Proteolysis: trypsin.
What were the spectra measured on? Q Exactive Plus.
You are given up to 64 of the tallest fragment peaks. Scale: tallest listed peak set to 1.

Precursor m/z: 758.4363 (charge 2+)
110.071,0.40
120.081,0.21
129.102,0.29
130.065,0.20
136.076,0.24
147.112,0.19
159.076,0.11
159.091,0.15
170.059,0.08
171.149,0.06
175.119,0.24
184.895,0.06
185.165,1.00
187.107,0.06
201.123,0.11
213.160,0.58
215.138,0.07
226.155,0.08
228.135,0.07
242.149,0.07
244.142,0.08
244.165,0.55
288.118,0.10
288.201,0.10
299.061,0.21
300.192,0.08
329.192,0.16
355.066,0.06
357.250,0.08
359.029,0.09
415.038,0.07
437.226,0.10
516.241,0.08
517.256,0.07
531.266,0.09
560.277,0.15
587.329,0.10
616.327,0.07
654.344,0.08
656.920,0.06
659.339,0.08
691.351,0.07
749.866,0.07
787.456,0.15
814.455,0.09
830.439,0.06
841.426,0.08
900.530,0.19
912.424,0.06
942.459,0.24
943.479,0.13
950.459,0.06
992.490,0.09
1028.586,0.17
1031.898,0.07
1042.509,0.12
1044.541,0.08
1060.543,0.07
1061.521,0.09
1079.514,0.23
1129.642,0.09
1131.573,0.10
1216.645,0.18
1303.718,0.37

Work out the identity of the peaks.
147.112 y1 +K; 244.165 y2 +P; 357.250 y3 +I; 587.329 y5 +TE; 787.456 y7 +SL; 900.530 y8 +L; 1028.586 y10 +GA; 1129.642 y11 +T; 1303.718 y13 +SS; 213.160 b2 +IV; 300.192 b3 +S; 616.327 b7; 129.102 y1-H2O; 226.155 y2-H2O; 185.165 a2; 242.149 GAL internal

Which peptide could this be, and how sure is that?
IVSSTGALSLTEIPK (confidence 99%)

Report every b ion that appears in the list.
b2, b3 and b7.

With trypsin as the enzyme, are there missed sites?
There are none.